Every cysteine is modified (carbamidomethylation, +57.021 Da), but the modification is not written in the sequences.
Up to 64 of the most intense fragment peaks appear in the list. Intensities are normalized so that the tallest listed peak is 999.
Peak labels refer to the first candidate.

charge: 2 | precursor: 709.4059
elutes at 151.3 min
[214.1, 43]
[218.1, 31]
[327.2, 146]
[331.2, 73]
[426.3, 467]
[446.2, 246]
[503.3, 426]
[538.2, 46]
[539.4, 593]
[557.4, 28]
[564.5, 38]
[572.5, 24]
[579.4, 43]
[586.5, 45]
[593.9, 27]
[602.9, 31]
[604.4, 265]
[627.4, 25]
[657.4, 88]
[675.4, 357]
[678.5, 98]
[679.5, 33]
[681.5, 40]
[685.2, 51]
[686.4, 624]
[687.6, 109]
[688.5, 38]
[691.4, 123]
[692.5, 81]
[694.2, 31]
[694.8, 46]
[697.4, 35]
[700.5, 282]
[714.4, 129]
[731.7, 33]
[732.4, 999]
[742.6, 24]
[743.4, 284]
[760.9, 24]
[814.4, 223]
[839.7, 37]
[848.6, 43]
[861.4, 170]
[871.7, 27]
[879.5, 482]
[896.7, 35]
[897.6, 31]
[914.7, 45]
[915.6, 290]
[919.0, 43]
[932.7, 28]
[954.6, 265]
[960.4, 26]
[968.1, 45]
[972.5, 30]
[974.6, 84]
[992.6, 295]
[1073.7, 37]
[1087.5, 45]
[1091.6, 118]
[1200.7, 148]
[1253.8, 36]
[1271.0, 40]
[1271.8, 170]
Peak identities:
y2 +AK 218.1
y3 +L 331.2
y4 +D 446.2
y5 +G 503.3
y6 +T 604.4
y7 +A 675.4
y8 +G 732.4
y9 +F 879.5
y10 +I 992.6
y11 +V 1091.6
y12^2 +I 602.9
b2 +[Carbamyl]-AV 214.1
b3 +I 327.2
b4 +V 426.3
b5 +I 539.4
b6 +F 686.4
b7 +G 743.4
b8 +A 814.4
b9 +T 915.6
b10 +G 972.5
b12 +DL 1200.7
b13 +A 1271.8
y7-18 657.4
y8-18 714.4
y9-18 861.4
y10-18 974.6
y11-18 1073.7
b10-18 954.6
b13-18 1253.8
precursor-18^2 700.5
Rank 1: [Carbamyl]-AVIVIFGATGDLAK (probable)
PTMs: carbamylation on the N-terminus; Calculated monoisotopic mass: 1416.7977 Da; Mass error: -0.3 ppm; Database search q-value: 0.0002; Organism: Bacillus subtilis; Residues the ladder does not order: A1-V2

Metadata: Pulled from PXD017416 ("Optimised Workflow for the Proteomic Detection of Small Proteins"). Sample from Bacillus subtilis subsp. subtilis str. 168. The sample: strain: 168 trp+; material: cells; extract: Lys-C digest; method: LTQ Orbitrap Elite, CID. Fragmentation technique: CID. The fragment scans are low resolution (about ±0.5 m/z).